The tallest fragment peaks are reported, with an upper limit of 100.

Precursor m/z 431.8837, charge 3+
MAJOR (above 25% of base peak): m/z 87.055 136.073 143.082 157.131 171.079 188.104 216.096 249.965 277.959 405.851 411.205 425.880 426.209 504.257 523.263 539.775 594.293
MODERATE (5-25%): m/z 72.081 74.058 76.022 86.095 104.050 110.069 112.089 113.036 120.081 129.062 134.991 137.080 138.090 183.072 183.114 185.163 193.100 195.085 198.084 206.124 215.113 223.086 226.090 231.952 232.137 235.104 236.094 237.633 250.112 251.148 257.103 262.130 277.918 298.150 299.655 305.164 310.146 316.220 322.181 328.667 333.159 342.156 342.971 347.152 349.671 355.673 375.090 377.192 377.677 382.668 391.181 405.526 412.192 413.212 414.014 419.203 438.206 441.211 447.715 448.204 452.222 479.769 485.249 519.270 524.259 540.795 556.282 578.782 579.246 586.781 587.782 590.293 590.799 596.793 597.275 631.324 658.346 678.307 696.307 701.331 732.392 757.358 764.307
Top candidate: NTALHYAAGYGR (99%)
PTMs: none
Elemental formula: C57H84N18O17
Theoretical neutral mass: 1292.6262 Da
Matched intensity: 47%
Cleavages seen: 9 of 11
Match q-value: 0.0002
Measured neutral mass: 1292.629 Da
Residues the ladder does not order: G9-Y10, G11-R12
Marked peaks:
  232.137 y2+
  452.222 y4+
  523.263 y5+
  262.130 y5++
  594.293 y6+
  757.358 y7+
  447.715 y8++
  504.257 y9++
  539.775 y10++
  590.293 y11++
  216.096 b2+
  215.113 y2-NH3+
  198.084 b2-H2O+
  519.270 b5-H2O+
  342.156 b6-NH3++
  377.192 b7-H2O++
  377.677 b7-NH3++
  441.211 b9-H2O++
  87.055 a1+
  188.104 a2+
  425.880 precursor-H2O+++
  426.209 precursor-NH3+++
  143.082 internal AA
  235.104 internal YA
  251.148 internal LH
  485.249 internal ALHY
  86.095 immonium L/I
  110.069 immonium H
  136.073 immonium Y
  590.799 y11++ 13C

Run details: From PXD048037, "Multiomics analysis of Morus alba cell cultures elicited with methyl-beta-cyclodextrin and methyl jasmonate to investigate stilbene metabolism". The sample under study is from Morus alba. The sample: material: suspension culture cells; extract: total protein, phenol extraction, tryptic digest; time: 24 h. Enzyme used for proteolysis: trypsin. Run on 6550 iFunnel Q-TOF LC/MS, fragmented with CID.